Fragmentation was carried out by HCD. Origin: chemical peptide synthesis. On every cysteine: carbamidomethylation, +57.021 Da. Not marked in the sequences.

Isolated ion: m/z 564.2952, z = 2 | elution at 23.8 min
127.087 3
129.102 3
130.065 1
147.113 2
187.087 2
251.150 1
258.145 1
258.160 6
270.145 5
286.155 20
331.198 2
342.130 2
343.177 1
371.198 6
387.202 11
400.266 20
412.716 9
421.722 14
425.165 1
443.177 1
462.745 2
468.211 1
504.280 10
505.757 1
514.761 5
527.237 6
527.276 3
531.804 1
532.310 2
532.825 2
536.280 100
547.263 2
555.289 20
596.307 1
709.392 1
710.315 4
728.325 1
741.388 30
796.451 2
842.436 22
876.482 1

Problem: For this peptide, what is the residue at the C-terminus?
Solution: Residue: lysine (K).

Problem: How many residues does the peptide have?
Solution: Number of residues: 9.

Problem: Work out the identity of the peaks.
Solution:
m/z 147.113: y1 +K
m/z 400.266: y3 +PR
m/z 741.388: y6 +PED
m/z 371.198: y6++
m/z 842.436: y7 +T
m/z 421.722: y7++
m/z 514.761: y8++ +W
m/z 286.155: b2 +VW
m/z 387.202: b3 +T
m/z 728.325: b6 +PED
m/z 129.102: y1-H2O
m/z 412.716: y7-H2O++
m/z 505.757: y8-H2O++
m/z 710.315: b6-H2O
m/z 258.160: a2
m/z 555.289: precursor-H2O++
m/z 342.130: internal PED
m/z 443.177: internal TPED

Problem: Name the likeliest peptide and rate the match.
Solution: VWTPEDPRK (99%)